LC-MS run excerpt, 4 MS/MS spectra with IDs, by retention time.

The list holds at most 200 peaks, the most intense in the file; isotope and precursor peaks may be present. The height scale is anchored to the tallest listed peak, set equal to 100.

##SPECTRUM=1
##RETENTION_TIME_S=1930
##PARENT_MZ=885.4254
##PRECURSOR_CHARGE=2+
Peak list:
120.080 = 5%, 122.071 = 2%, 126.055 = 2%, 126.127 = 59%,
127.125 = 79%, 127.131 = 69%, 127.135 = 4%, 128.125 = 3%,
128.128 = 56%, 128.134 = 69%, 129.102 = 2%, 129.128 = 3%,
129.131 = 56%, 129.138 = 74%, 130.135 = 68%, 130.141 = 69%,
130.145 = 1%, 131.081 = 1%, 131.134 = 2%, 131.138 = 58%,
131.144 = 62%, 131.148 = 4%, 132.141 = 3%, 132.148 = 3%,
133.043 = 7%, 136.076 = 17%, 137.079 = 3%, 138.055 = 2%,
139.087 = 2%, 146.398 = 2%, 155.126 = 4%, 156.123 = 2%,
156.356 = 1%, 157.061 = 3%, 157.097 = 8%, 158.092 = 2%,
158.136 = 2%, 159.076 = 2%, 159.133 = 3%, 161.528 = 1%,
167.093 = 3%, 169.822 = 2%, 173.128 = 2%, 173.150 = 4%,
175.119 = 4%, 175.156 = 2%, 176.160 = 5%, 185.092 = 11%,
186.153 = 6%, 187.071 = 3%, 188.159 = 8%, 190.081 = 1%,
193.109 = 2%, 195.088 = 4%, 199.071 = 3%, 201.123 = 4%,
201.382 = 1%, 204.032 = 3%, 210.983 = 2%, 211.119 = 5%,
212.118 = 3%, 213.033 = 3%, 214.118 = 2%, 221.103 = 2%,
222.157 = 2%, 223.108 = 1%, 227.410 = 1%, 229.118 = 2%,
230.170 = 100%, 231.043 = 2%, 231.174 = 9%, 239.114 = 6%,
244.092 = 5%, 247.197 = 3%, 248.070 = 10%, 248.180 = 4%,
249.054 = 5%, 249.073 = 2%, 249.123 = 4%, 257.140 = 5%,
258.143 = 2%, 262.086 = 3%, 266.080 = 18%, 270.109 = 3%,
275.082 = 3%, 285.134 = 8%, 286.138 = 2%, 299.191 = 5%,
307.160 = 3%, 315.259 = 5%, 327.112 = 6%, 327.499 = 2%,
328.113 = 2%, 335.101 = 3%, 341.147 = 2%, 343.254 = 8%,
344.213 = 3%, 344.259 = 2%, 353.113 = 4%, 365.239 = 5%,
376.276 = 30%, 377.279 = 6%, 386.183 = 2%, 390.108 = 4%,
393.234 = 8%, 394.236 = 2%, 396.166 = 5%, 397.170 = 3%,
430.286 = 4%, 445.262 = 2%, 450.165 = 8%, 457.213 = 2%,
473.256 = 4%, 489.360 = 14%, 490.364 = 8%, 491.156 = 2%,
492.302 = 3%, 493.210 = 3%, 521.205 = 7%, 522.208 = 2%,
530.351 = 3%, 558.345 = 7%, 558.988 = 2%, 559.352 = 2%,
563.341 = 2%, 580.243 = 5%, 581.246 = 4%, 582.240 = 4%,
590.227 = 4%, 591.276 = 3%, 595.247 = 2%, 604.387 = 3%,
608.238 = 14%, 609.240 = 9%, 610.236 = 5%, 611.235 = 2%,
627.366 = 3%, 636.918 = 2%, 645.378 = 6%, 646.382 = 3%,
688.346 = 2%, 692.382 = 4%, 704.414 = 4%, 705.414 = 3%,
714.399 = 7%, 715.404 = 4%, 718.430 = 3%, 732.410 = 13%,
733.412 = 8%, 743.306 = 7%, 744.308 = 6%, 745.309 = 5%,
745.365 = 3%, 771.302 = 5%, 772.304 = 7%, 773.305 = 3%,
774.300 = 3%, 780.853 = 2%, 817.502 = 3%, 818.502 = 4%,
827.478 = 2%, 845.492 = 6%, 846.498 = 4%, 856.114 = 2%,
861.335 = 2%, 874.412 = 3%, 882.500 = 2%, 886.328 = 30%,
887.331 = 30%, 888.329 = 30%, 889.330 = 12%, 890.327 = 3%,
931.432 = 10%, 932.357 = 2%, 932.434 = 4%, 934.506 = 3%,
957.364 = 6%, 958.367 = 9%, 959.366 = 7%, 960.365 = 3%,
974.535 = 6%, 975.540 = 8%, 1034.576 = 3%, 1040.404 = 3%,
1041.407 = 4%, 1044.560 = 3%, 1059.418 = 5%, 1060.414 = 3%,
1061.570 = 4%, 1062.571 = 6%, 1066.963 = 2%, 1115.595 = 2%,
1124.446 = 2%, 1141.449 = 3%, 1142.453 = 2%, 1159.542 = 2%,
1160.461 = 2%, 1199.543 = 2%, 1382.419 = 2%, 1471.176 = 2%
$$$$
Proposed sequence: [TMT6plex]-LSQSSLESATSPSC[Carbamidomethyl]S
Estimated confidence: almost certain, 99%
Peak labels: 266.080 [y2], 353.113 [y3], 450.165 [y4], 343.254 [b1], 430.286 [b2], 558.345 [b3], 645.378 [b4], 732.410 [b5], 845.492 [b6], 974.535 [b7], 1061.570 [b8], 248.070 [y2-H2O], 335.101 [y3-H2O], 627.366 [b4-H2O], 714.399 [b5-H2O], 827.478 [b6-H2O], 315.259 [a1], 530.351 [a3], 704.414 [a5], 817.502 [a6], 133.043 [immonium C(cam)], 230.170 [tag ion], 126.127 [reporter], 127.125 [reporter], 127.131 [reporter], 127.135 [reporter], 128.125 [reporter], 128.128 [reporter], 128.134 [reporter], 129.128 [reporter], 129.131 [reporter], 129.138 [reporter], 130.135 [reporter], 130.141 [reporter], 130.145 [reporter], 131.134 [reporter], 131.138 [reporter], 131.144 [reporter], 131.148 [reporter], 132.141 [reporter iso1], 132.148 [reporter iso1], 231.174 [tag ion iso1], 249.073 [y2-H2O iso1], 344.259 [b1 iso1], 559.352 [b3 iso1], 646.382 [b4 iso1], 705.414 [a5 iso1], 715.404 [b5-H2O iso1], 733.412 [b5 iso1], 846.498 [b6 iso1]

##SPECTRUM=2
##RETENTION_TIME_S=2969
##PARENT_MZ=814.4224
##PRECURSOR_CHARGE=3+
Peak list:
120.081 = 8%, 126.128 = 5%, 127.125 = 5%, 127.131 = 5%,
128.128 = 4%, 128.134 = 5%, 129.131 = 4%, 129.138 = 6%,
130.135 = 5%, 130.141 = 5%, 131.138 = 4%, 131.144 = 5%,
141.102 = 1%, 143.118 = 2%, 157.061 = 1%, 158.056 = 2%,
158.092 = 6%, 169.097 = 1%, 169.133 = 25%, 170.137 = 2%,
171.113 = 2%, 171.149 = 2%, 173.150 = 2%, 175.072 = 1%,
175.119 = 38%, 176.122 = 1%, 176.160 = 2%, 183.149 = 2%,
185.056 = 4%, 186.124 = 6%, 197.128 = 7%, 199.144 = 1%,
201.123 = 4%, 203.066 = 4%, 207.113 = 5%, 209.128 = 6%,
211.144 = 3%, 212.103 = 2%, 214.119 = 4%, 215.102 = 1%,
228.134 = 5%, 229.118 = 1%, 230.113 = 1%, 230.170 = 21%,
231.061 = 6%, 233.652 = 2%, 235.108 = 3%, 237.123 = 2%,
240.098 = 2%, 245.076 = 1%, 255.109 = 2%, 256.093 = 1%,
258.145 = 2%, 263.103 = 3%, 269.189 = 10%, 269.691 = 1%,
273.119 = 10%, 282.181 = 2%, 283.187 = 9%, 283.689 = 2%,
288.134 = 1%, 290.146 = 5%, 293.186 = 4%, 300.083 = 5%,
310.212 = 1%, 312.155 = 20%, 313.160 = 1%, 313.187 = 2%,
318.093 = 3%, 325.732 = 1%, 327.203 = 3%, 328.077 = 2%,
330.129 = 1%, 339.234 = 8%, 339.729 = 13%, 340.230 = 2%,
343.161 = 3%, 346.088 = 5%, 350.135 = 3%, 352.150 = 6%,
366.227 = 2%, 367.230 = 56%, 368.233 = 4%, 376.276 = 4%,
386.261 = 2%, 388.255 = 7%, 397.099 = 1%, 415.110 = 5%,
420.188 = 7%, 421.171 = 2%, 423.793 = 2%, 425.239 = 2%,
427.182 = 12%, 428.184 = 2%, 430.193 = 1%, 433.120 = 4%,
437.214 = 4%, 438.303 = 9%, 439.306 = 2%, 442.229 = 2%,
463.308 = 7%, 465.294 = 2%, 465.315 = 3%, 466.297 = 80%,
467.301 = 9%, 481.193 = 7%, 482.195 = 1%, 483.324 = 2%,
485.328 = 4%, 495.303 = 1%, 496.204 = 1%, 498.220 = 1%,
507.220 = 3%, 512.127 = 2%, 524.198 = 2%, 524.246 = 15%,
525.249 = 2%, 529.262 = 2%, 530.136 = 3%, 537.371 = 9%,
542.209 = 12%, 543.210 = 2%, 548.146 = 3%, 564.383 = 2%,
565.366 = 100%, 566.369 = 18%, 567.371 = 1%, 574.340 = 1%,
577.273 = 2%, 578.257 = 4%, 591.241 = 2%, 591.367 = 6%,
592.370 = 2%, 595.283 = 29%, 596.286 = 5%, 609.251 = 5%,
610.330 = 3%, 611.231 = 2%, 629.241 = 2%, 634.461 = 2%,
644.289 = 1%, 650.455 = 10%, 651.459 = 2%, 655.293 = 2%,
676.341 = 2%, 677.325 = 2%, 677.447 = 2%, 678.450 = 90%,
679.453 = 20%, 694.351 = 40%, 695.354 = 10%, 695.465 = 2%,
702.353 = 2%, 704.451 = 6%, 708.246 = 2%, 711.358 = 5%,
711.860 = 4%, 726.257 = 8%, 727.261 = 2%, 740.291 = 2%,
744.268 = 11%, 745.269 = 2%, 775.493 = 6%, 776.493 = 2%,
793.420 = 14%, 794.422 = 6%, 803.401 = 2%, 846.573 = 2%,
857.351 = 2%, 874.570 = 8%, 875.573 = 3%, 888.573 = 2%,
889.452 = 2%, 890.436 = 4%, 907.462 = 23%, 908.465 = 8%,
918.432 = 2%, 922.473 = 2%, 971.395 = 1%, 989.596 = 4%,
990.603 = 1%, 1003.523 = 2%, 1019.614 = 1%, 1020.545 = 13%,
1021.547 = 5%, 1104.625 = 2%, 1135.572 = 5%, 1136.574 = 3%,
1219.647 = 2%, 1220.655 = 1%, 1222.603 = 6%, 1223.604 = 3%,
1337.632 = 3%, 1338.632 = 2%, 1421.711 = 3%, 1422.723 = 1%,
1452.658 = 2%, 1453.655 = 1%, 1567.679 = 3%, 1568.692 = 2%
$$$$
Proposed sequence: [TMT6plex]-HVVLPVDDDSDLNVVASFDR
Estimated confidence: almost certain, 99%
Peak labels: 175.119 [y1], 290.146 [y2], 437.214 [y3], 524.246 [y4], 595.283 [y5], 694.351 [y6], 793.420 [y7], 907.462 [y8], 1020.545 [y9], 1135.572 [y10], 1222.603 [y11], 1337.632 [y12], 1452.658 [y13], 1567.679 [y14], 367.230 [b1], 466.297 [b2], 233.652 [b2 2+], 565.366 [b3], 283.187 [b3 2+], 678.450 [b4], 339.729 [b4 2+], 388.255 [b5 2+], 874.570 [b6], 989.596 [b7], 495.303 [b7 2+], 1104.625 [b8], 1219.647 [b9], 610.330 [b9 2+], 1421.711 [b11], 711.358 [b11 2+], 158.092 [y1-NH3], 273.119 [y2-NH3], 420.188 [y3-NH3], 507.220 [y4-NH3], 577.273 [y5-H2O], 578.257 [y5-NH3], 676.341 [y6-H2O], 677.325 [y6-NH3], 889.452 [y8-H2O], 890.436 [y8-NH3], 1003.523 [y9-NH3], 702.353 [b11-H2O 2+], 339.234 [a1], 438.303 [a2], 537.371 [a3], 650.455 [a4], 846.573 [a6], 143.118 [VA-CO internal], 169.133 [PV-CO internal], 171.113 [VA internal], 171.149 [VV-CO internal], 175.072 [DS-CO internal], 183.149 [LP-CO internal], 185.056 [DS-H2O internal], 186.124 [NV-CO internal], 197.128 [PV internal], 199.144 [VV internal], 201.123 [DL-CO internal], 203.066 [DS internal], 207.113 [SF-CO internal], 211.144 [LP internal], 214.119 [NV internal], 215.102 [VD internal], 228.134 [LN internal], 229.118 [DL internal], 231.061 [DD internal], 235.108 [SF internal], 258.145 [VAS internal], 263.103 [FD internal], 300.083 [DDS-H2O internal], 310.212 [VLP internal], 312.155 [PVD internal], 313.187 [NVV internal], 318.093 [DDS internal], 327.203 [LNV internal], 330.129 [VDD internal], 343.161 [DLN internal], 346.088 [DDD internal], 350.135 [SFD internal], 421.171 [ASFD internal], 425.239 [LPVD internal], 427.182 [PVDD internal], 430.193 [SDLN internal], 433.120 [DDDS internal], 442.229 [DLNV internal], 542.209 [PVDDD internal], 629.241 [PVDDDS internal], 120.081 [immonium F], 230.170 [tag ion], 126.128 [reporter], 127.125 [reporter], 127.131 [reporter], 128.128 [reporter], 128.134 [reporter], 129.131 [reporter], 129.138 [reporter], 130.135 [reporter], 130.141 [reporter], 131.138 [reporter], 131.144 [reporter], 170.137 [PV-CO internal iso1], 176.122 [y1 iso1], 283.689 [b3 2+ iso1], 313.160 [PVD internal iso1], 340.230 [b4 2+ iso1], 368.233 [b1 iso1], 428.184 [PVDD internal iso1], 439.306 [a2 iso1], 467.301 [b2 iso1], 525.249 [y4 iso1], 543.210 [PVDDD internal iso1], 566.369 [b3 iso1], 567.371 [b3 iso2], 596.286 [y5 iso1], 651.459 [a4 iso1], 679.453 [b4 iso1], 695.354 [y6 iso1], 711.860 [b11 2+ iso1], 794.422 [y7 iso1], 875.573 [b6 iso1], 908.465 [y8 iso1], 990.603 [b7 iso1], 1021.547 [y9 iso1], 1136.574 [y10 iso1], 1220.655 [b9 iso1], 1223.604 [y11 iso1], 1338.632 [y12 iso1], 1422.723 [b11 iso1], 1453.655 [y13 iso1], 1568.692 [y14 iso1]

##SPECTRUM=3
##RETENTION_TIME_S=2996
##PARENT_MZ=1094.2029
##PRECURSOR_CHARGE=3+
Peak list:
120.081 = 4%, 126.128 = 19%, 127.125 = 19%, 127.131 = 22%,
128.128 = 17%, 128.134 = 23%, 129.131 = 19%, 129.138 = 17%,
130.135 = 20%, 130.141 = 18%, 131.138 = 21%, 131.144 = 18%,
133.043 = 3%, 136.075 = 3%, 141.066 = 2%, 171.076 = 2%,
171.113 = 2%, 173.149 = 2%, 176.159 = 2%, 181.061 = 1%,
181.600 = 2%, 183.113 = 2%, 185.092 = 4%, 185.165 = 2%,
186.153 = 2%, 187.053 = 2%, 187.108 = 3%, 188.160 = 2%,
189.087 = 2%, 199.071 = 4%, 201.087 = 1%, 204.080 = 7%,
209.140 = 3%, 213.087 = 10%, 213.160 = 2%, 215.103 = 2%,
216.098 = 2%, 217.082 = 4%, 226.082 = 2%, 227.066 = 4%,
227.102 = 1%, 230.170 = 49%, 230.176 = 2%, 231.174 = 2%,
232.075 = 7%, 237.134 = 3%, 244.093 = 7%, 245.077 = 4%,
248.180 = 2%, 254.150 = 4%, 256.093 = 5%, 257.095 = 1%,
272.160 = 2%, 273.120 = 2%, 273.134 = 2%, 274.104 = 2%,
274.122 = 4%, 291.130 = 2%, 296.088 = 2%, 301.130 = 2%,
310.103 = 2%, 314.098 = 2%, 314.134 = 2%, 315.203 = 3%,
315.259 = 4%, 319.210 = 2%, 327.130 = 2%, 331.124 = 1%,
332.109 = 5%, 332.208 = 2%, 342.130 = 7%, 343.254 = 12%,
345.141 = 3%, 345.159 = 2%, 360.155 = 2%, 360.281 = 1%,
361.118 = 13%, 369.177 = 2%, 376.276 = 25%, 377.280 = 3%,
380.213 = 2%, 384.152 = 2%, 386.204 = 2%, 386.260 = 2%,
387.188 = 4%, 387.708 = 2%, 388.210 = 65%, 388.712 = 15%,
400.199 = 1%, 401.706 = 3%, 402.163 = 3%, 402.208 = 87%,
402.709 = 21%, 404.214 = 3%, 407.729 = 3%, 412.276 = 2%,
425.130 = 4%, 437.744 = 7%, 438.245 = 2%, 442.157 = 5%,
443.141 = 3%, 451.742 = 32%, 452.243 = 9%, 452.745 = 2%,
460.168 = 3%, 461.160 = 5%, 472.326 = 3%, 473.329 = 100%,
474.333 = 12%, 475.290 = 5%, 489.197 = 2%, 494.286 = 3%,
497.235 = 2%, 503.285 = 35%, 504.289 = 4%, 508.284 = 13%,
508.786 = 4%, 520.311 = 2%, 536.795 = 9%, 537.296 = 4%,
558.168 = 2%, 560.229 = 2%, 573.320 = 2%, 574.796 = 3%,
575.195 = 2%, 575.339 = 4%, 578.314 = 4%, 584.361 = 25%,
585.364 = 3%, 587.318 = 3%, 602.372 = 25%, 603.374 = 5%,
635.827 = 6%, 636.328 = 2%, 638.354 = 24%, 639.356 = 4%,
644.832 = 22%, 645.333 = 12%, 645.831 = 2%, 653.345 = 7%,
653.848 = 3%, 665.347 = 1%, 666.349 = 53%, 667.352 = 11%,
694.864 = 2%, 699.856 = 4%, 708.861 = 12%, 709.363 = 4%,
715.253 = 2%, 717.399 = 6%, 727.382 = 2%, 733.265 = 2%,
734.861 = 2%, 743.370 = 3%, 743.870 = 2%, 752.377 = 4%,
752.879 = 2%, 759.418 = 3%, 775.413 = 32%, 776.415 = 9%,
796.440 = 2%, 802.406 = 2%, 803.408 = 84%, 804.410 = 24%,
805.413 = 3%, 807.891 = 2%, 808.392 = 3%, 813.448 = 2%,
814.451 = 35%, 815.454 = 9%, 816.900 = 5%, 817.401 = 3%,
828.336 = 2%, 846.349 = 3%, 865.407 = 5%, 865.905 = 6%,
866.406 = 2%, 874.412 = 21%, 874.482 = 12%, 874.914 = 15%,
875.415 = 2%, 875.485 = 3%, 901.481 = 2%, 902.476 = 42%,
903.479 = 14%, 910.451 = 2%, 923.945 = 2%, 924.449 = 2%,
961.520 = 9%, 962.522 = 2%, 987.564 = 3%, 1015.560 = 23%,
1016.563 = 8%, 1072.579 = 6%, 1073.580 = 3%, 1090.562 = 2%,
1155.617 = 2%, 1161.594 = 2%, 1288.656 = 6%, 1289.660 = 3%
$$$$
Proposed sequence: [TMT6plex]-LC[Carbamidomethyl]YHVLGTDQSEDVLC[Carbamidomethyl]AEFPDEPK[TMT6plex]
Estimated confidence: almost certain, 99%
Peak labels: 376.276 [y1], 473.329 [y2], 602.372 [y3], 717.399 [y4], 814.451 [y5], 407.729 [y5 2+], 961.520 [y6], 1090.562 [y7], 1161.594 [y8], 343.254 [b1], 503.285 [b2], 666.349 [b3], 803.408 [b4], 402.208 [b4 2+], 902.476 [b5], 451.742 [b5 2+], 1015.560 [b6], 508.284 [b6 2+], 1072.579 [b7], 536.795 [b7 2+], 587.318 [b8 2+], 1288.656 [b9], 644.832 [b9 2+], 708.861 [b10 2+], 752.377 [b11 2+], 816.900 [b12 2+], 874.412 [b13 2+], 923.945 [b14 2+], 584.361 [y3-H2O], 796.440 [y5-H2O], 1155.617 [b8-H2O], 578.314 [b8-H2O 2+], 635.827 [b9-H2O 2+], 699.856 [b10-H2O 2+], 743.370 [b11-H2O 2+], 807.891 [b12-H2O 2+], 808.392 [b12-NH3 2+], 865.407 [b13-H2O 2+], 865.905 [b13-NH3 2+], 315.259 [a1], 475.290 [a2], 638.354 [a3], 775.413 [a4], 874.482 [a5], 987.564 [a6], 171.113 [LG internal], 185.092 [PD-CO internal], 185.165 [VL-CO internal], 187.108 [DV-CO internal], 189.087 [TD-CO internal], 199.071 [TD-H2O internal], 201.087 [AE internal], 204.080 [C[Carbamidomethyl]A-CO internal], 209.140 [HV-CO internal], 213.087 [PD internal], 213.160 [VL internal], 215.103 [DV internal], 216.098 [QS internal], 217.082 [TD internal], 227.066 [ED-H2O internal], 227.102 [EP internal], 232.075 [C[Carbamidomethyl]A internal], 237.134 [HV internal], 244.093 [DQ internal], 245.077 [ED internal], 254.150 [LGT-H2O internal], 256.093 [GTD-H2O internal], 272.160 [LGT internal], 273.134 [YH-CO internal], 274.104 [GTD internal], 274.122 [LC[Carbamidomethyl] internal], 301.130 [YH internal], 314.098 [SED-H2O internal], 327.130 [TDQ-H2O internal], 331.124 [DQS internal], 332.109 [SED internal], 342.130 [PDE internal], 345.141 [TDQ internal], 345.159 [LC[Carbamidomethyl]A internal], 360.155 [FPD internal], 361.118 [C[Carbamidomethyl]AE internal], 387.188 [LGTD internal], 400.199 [YHV internal], 402.163 [GTDQ internal], 460.168 [DQSE internal], 461.160 [C[Carbamidomethyl]YH internal], 489.197 [EFPD internal], 560.229 [C[Carbamidomethyl]YHV internal], 120.081 [immonium F], 133.043 [immonium C(cam)], 136.075 [immonium Y], 230.170 [tag ion], 126.128 [reporter], 127.125 [reporter], 127.131 [reporter], 128.128 [reporter], 128.134 [reporter], 129.131 [reporter], 129.138 [reporter], 130.135 [reporter], 130.141 [reporter], 131.138 [reporter], 131.144 [reporter], 231.174 [tag ion iso1], 257.095 [GTD-H2O internal iso1], 377.280 [y1 iso1], 402.709 [b4 2+ iso1], 452.243 [b5 2+ iso1], 452.745 [b5 2+ iso2], 474.333 [y2 iso1], 504.289 [b2 iso1], 508.786 [b6 2+ iso1], 537.296 [b7 2+ iso1], 585.364 [y3-H2O iso1], 603.374 [y3 iso1], 636.328 [b9-H2O 2+ iso1], 639.356 [a3 iso1], 645.333 [b9 2+ iso1], 645.831 [b9 2+ iso2], 667.352 [b3 iso1], 709.363 [b10 2+ iso1], 743.870 [b11-H2O 2+ iso1], 752.879 [b11 2+ iso1], 776.415 [a4 iso1], 804.410 [b4 iso1], 805.413 [b4 iso2], 815.454 [y5 iso1], 817.401 [b12 2+ iso1], 866.406 [b13-NH3 2+ iso1], 874.914 [b13 2+ iso1], 875.415 [b13 2+ iso2], 875.485 [a5 iso1], 903.479 [b5 iso1], 924.449 [b14 2+ iso1], 962.522 [y6 iso1], 1016.563 [b6 iso1], 1073.580 [b7 iso1], 1289.660 [b9 iso1]

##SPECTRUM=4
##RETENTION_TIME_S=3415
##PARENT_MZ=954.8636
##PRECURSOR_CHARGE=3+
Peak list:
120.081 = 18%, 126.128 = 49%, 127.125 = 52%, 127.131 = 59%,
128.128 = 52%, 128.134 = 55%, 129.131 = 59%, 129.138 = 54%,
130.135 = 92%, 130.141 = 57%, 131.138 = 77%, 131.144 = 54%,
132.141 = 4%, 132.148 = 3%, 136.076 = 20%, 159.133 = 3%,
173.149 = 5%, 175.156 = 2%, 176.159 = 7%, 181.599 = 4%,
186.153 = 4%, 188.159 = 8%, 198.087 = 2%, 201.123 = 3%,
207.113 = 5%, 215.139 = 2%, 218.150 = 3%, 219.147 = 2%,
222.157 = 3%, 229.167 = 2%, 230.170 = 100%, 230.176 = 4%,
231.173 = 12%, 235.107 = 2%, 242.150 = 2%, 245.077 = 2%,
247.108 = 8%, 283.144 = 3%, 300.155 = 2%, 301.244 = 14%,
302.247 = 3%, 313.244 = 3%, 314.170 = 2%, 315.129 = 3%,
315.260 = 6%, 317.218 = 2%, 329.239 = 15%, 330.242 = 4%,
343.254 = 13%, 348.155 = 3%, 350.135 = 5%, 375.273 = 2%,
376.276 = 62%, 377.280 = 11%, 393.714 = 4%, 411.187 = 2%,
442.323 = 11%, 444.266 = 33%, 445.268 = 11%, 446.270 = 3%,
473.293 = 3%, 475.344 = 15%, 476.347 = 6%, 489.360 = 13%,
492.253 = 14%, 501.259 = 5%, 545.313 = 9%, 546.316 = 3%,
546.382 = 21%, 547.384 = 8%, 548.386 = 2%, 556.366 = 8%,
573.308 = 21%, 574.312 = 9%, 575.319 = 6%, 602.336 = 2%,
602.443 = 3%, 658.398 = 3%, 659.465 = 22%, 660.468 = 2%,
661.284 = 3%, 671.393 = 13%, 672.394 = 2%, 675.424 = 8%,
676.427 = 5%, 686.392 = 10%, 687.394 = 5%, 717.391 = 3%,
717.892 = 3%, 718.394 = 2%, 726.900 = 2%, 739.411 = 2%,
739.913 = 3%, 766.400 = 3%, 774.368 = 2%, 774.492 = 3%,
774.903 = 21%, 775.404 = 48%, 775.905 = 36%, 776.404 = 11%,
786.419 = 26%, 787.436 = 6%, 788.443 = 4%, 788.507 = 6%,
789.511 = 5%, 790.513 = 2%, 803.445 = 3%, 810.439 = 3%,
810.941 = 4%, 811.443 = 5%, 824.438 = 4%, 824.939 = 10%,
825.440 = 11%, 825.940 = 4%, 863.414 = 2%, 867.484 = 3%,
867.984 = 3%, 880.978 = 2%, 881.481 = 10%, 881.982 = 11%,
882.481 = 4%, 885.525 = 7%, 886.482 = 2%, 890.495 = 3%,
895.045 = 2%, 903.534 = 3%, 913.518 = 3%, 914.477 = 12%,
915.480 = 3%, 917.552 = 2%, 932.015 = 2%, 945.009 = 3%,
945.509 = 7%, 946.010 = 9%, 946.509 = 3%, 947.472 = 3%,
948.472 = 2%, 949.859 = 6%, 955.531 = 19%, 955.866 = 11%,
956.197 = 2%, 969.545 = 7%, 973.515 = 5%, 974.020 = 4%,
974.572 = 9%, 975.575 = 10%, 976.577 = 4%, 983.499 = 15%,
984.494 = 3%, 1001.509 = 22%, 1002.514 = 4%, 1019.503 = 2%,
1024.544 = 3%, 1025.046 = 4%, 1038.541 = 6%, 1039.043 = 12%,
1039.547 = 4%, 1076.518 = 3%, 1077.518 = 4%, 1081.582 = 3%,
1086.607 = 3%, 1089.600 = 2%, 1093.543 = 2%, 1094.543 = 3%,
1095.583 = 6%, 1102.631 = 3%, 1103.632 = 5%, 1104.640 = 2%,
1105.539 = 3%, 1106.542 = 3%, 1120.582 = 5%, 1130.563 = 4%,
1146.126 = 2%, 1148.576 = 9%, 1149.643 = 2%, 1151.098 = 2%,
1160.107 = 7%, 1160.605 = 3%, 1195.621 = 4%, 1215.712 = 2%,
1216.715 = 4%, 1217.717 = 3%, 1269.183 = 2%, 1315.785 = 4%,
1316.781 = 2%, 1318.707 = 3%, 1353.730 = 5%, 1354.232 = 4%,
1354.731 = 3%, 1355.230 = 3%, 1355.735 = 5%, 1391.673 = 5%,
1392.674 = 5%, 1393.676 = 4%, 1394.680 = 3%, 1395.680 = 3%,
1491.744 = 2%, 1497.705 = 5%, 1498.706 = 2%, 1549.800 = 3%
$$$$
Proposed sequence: [TMT6plex]-VDELTC[Carbamidomethyl]EK[TMT6plex]DVLQGELEAVK[TMT6plex]
Estimated confidence: almost certain, 99%
Peak labels: 376.276 [y1], 475.344 [y2], 546.382 [y3], 675.424 [y4], 788.507 [y5], 917.552 [y6], 974.572 [y7], 1102.631 [y8], 1215.712 [y9], 329.239 [b1], 444.266 [b2], 573.308 [b3], 686.392 [b4], 787.436 [b5], 947.472 [b6], 1076.518 [b7], 717.391 [b8 2+], 774.903 [b9 2+], 824.438 [b10 2+], 880.978 [b11 2+], 945.009 [b12 2+], 973.515 [b13 2+], 658.398 [y4-NH3], 885.525 [y12-NH3 2+], 301.244 [a1], 545.313 [a3], 300.155 [GEL internal], 314.170 [LEA internal], 315.129 [QGE internal], 602.336 [EK[TMT6plex]D internal], 230.170 [tag ion], 126.128 [reporter], 127.125 [reporter], 127.131 [reporter], 128.128 [reporter], 128.134 [reporter], 129.131 [reporter], 129.138 [reporter], 130.135 [reporter], 130.141 [reporter], 131.138 [reporter], 131.144 [reporter], 132.141 [reporter iso1], 132.148 [reporter iso1], 231.173 [tag ion iso1], 302.247 [a1 iso1], 330.242 [b1 iso1], 377.280 [y1 iso1], 445.268 [b2 iso1], 446.270 [b2 iso2], 476.347 [y2 iso1], 546.316 [a3 iso1], 547.384 [y3 iso1], 548.386 [y3 iso2], 574.312 [b3 iso1], 575.319 [b3 iso2], 676.427 [y4 iso1], 687.394 [b4 iso1], 717.892 [b8 2+ iso1], 718.394 [b8 2+ iso2], 788.443 [b5 iso1], 789.511 [y5 iso1], 790.513 [y5 iso2], 948.472 [b6 iso1], 974.020 [b13 2+ iso1], 975.575 [y7 iso1], 976.577 [y7 iso2], 1077.518 [b7 iso1]

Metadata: Sample origin: Rattus norvegicus. Sample conditions: material: whole brain. The peptides result from digestion with trypsin. Peptides were fragmented with HCD and the spectra were recorded on Orbitrap Fusion.